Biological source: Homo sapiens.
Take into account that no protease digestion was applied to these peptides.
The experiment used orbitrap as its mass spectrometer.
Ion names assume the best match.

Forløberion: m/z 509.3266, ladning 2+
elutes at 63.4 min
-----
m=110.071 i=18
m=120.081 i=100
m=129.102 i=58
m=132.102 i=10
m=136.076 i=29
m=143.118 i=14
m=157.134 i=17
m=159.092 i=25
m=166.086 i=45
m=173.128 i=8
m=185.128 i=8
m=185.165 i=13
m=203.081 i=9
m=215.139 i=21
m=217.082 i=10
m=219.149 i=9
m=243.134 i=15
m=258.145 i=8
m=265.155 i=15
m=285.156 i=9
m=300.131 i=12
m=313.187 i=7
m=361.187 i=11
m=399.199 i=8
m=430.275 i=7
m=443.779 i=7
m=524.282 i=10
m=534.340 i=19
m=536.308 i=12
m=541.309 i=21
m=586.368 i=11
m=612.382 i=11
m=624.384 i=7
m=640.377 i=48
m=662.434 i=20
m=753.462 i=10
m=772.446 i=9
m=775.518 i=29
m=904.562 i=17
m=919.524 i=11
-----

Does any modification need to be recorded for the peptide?
No, there is none to report.

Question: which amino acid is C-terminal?
Phenylalanine, symbol F.

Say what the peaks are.
166.086 y1, 534.340 y4, 662.434 y5, 775.518 y6, 904.562 y7, 243.134 b2, 443.779 y7-H2O^2+, 215.139 a2, 120.081 immonium F

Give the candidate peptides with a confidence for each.
IELKLVRF
Probability correct: 98%
Could also be: none